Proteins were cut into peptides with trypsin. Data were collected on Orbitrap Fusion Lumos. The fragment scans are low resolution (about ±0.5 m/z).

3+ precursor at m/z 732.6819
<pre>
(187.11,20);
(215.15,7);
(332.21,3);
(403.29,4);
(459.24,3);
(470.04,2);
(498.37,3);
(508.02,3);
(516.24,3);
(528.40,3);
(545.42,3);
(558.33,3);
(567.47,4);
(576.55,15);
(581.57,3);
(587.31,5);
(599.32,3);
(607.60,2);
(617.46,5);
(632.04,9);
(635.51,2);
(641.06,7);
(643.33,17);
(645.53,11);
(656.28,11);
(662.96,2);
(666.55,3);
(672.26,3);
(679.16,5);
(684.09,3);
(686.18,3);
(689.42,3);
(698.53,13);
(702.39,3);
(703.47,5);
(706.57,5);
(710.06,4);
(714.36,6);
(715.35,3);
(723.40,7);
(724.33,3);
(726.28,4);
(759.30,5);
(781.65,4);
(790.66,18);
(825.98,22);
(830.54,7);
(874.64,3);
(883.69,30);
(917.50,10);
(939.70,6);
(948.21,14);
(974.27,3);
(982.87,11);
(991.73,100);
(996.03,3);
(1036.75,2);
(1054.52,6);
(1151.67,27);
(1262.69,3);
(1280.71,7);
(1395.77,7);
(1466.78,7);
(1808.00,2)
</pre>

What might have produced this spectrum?
1. TLSEDALADEPHSADGKFHR 98%

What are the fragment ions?
187.11 a2+ | 215.15 b2+ | 403.29 a4+ | 567.47 y10-H2O++ | 576.55 y10++ | 587.31 y4+ | 599.32 b6-H2O+ | 617.46 b6+ | 641.06 y11++ | 684.09 b13++ | 689.42 y12-H2O++ | 698.53 y12++ | 781.65 y14-H2O++ | 790.66 y14++ | 825.98 y15++ | 830.54 y7+ | 874.64 y16-H2O++ | 883.69 y16++ | 917.50 y8+ | 948.21 y17++ | 982.87 y18-H2O++ or y18-NH3++ | 991.73 y18++ | 1054.52 y9+ | 1151.67 y10+ | 1262.69 y11-H2O+ | 1280.71 y11+ | 1395.77 y12+ | 1466.78 y13+

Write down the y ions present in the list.
y4, y7, y8, y9, y10, y11, y12, y13, y14, y15, y16, y17 and y18.

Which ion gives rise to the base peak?
The ion y18++ gives the peak at m/z 991.73; it corresponds to the last 18 residues (SEDALADEPHSADGKFHR), charge 2+.

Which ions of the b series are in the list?
b2, b6 and b13.